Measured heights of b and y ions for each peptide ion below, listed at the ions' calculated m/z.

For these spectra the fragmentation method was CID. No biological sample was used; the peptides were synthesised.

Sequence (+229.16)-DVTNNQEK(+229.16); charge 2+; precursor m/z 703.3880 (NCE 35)
345.197	915 <b1>;
376.276	661 <y1>;
444.266	450 <b2>;
481.759	42 <y6 2+>;
505.318	366 <y2>;
531.293	56 <y7 2+>;
545.313	225 <b3>;
633.377	324 <y3>;
659.356	732 <b4>;
747.420	324 <y4>;
773.399	281 <b5>;
861.463	380 <y5>;
901.458	295 <b6>;
962.510	999 <y6>;
1030.500	718 <b7>;
1061.579	746 <y7>

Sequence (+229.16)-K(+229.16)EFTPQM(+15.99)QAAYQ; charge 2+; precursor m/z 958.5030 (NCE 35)
310.140	10 <y2>;
587.428	50 <b1>;
595.353	40 <b6 2+>;
668.870	60 <b7 2+>;
716.471	60 <b2>;
727.308	40 <y6>;
732.900	170 <b8 2+>;
768.418	569 <b9 2+>;
803.937	999 <b10 2+>;
863.539	140 <b3>;
885.468	839 <b11 2+>;
964.587	130 <b4>;
1053.467	20 <y9>;
1189.698	80 <b6>;
1336.734	40 <b7>;
1464.792	20 <b8>;
1535.829	20 <b9>;
1606.866	20 <b10>

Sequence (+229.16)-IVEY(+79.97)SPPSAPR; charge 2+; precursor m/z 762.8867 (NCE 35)
272.172	370 <y2>;
343.209	819 <y3>;
430.241	50 <y4>;
442.323	400 <b2>;
527.294	160 <y5>;
571.365	410 <b3>;
591.763	30 <y10 2+>;
624.346	809 <y6>;
711.378	190 <y7>;
814.395	230 <b4>;
901.427	589 <b5>;
954.408	410 <y8>;
998.480	50 <b6>;
1083.451	260 <y9>;
1095.532	30 <b7>;
1182.565	999 <b8>;
1253.602	150 <b9>;
1350.654	90 <b10>

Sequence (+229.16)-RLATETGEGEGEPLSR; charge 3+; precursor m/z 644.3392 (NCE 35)
236.648	20 <y4 2+>;
262.151	20 <y2>;
336.224	20 <b4 2+>;
375.235	10 <y3>;
386.271	90 <b1>;
400.745	190 <b5 2+>;
451.269	50 <b6 2+>;
472.288	729 <y4>;
479.780	130 <b7 2+>;
499.355	20 <b2>;
544.301	420 <b8 2+>;
566.267	10 <y11 2+>;
570.393	20 <b3>;
572.812	240 <b9 2+>;
601.330	50 <y5>;
630.789	70 <y12 2+>;
637.333	190 <b10 2+>;
658.352	360 <y6>;
665.844	200 <b11 2+>;
671.440	20 <b4>;
716.831	190 <y14 2+>;
730.365	999 <b12 2+>;
778.891	80 <b13 2+>;
787.394	100 <y7>;
800.483	80 <b5>;
835.433	110 <b14 2+>;
844.416	390 <y8>;
878.949	100 <b15 2+>;
901.530	30 <b6>;
958.552	40 <b7>;
973.458	40 <y9>;
1030.480	90 <y10>;
1087.594	40 <b8>;
1131.528	70 <y11>;
1144.616	20 <b9>;
1260.570	10 <y12>;
1459.723	20 <b12>

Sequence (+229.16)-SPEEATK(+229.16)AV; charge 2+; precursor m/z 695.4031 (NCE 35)
317.202	470 <b1>;
537.306	60 <y8 2+>;
543.298	210 <b3>;
546.381	120 <y3>;
601.345	529 <b7 2+>;
636.864	460 <b8 2+>;
647.429	190 <y4>;
672.340	280 <b4>;
718.466	300 <y5>;
743.377	100 <b5>;
844.425	80 <b6>;
847.509	250 <y6>;
976.551	40 <y7>;
1073.604	999 <y8>

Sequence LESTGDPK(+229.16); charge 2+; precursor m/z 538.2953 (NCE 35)
243.134	100 <b2>;
330.166	50 <b3>;
376.276	30 <y1>;
417.232	460 <y6 2+>;
431.214	40 <b4>;
473.328	999 <y2>;
481.753	20 <y7 2+>;
488.235	50 <b5>;
588.355	120 <y3>;
603.262	500 <b6>;
645.377	150 <y4>;
746.425	90 <y5>;
833.457	170 <y6>

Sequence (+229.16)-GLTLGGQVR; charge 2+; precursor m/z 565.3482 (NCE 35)
175.119	170 <y1>;
230.137	200 <y4 2+>;
274.187	40 <y2>;
287.192	230 <b1>;
400.276	280 <b2>;
459.267	70 <y4>;
501.323	390 <b3>;
516.289	340 <y5>;
614.407	500 <b4>;
629.373	250 <y6>;
671.429	390 <b5>;
728.450	200 <b6>;
730.421	539 <y7>;
843.505	160 <y8>;
856.509	999 <b7>;
955.577	410 <b8>

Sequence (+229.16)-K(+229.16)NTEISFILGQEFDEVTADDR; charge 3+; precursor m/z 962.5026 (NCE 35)
290.146	50 <y2>;
401.763	20 <b3 2+>;
405.173	30 <y3>;
466.284	130 <b4 2+>;
476.210	40 <y4>;
522.826	130 <b5 2+>;
566.342	340 <b6 2+>;
577.258	120 <y5>;
587.428	30 <b1>;
639.877	739 <b7 2+>;
676.326	100 <y6>;
696.419	999 <b8 2+>;
747.839	30 <y13 2+>;
752.961	669 <b9 2+>;
781.471	270 <b10 2+>;
802.519	20 <b3>;
804.381	20 <y14 2+>;
805.369	170 <y7>;
845.501	290 <b11 2+>;
877.915	10 <y15 2+>;
910.022	490 <b12 2+>;
920.396	200 <y8>;
921.431	90 <y16 2+>;
931.561	120 <b4>;
983.556	110 <b13 2+>;
1041.070	250 <b14 2+>;
1044.645	70 <b5>;
1067.464	280 <y9>;
1093.018	20 <y19 2+>;
1105.591	230 <b15 2+>;
1131.677	40 <b6>;
1155.125	270 <b16 2+>;
1196.507	220 <y10>;
1205.649	120 <b17 2+>;
1241.167	70 <b18 2+>;
1278.746	50 <b7>;
1298.681	200 <b19 2+>;
1324.565	80 <y11>;
1356.194	120 <b20 2+>;
1381.587	500 <y12>;
1391.830	90 <b8>;
1494.671	190 <y13>;
1504.914	50 <b9>;
1561.935	30 <b10>;
1607.755	40 <y14>;
1754.823	10 <y15>;
1841.855	10 <y16>

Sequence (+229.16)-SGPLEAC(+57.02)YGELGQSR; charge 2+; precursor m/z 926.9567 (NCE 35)
317.202	130 <b1>;
373.693	20 <y7 2+>;
374.224	140 <b2>;
390.210	20 <y3>;
447.231	120 <y4>;
471.276	40 <b3>;
560.315	529 <y5>;
584.361	220 <b4>;
689.358	70 <y6>;
691.822	10 <y12 2+>;
713.403	859 <b5>;
740.348	20 <y13 2+>;
746.379	250 <y7>;
768.859	20 <y14 2+>;
784.440	320 <b6>;
909.442	340 <y8>;
944.471	260 <b7>;
1069.473	340 <y9>;
1107.534	220 <b8>;
1140.510	999 <y10>;
1164.556	140 <b9>;
1269.553	280 <y11>;
1293.598	659 <b10>;
1382.637	50 <y12>;
1406.682	300 <b11>;
1463.704	110 <b12>;
1479.690	310 <y13>;
1536.711	410 <y14>;
1591.762	80 <b13>;
1678.794	160 <b14>